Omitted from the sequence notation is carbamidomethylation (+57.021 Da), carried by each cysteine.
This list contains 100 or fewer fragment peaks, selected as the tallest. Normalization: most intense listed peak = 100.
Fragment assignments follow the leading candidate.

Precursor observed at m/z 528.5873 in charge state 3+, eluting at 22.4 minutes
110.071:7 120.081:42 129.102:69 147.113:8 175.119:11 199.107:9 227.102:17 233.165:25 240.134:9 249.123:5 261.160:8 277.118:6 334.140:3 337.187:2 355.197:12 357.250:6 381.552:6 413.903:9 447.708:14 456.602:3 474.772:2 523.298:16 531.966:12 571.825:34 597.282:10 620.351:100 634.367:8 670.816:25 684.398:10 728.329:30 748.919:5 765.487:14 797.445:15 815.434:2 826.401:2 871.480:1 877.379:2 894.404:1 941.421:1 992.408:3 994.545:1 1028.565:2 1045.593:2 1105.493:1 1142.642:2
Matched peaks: y1 +R (175.12), y7 (894.40), y7^2 (447.71), y10^2 +ALD (597.28), y11^2 +F (670.82), y12^2 +D (728.33), y7-17 (877.38), y8-17 (992.41), y9-17 (1105.49), b2-17 (227.10), internal DFA (334.14), immonium F (120.08)
Peptide: KDFALDSEESRMR
Match probability: 0.90
Not ruled out: none in contention
Modified residues: none
Chemical formula: C65H106N20O24S
Monoisotopic mass: 1582.7410 Da
Precursor error: -0.6 ppm
Explained intensity: 28%
Bond coverage: 5 of 12
Protein's organism: Homo sapiens
Observed mass: 1582.740 Da

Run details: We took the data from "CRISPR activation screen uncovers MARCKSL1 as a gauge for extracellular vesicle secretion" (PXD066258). organism=Homo sapiens. The sample was digested using trypsin. The data were collected using HCD fragmentation.